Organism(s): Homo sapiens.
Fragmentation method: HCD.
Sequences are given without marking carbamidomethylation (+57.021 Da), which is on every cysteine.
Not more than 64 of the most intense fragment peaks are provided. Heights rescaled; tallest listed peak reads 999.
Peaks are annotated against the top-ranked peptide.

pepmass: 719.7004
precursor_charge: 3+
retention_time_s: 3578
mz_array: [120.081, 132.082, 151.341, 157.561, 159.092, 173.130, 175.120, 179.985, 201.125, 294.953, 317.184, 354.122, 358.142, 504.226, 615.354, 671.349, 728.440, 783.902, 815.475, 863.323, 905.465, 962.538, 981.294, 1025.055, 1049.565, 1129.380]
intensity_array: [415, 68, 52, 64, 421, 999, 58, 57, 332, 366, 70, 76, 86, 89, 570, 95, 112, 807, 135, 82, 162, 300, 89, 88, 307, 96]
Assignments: imm(F) 120.081, imm(W) 159.092, a2 173.130, y1 175.120, b2 201.125, y5 615.354, y6 728.440, y14++ 783.902, y7 815.475, y16++ 905.465, y8 962.538, y9 1049.565
Possible identities:
1. SLFGWPEGPHSFSIPETIR | 99%
Modified residues: none
Formula: C101H145N25O28
Monoisotopic mass: 2156.0691 Da
Backbone bonds with an ion: 9 of 18
Protein: Cilia- and flagella-associated protein 47 (CFAP47, Q6ZTR5)
Residues: 1545-1563
Neutral mass: 2156.079 Da
Order taken from the database: S1-L2, G4-W5, P6-H10, P15-I18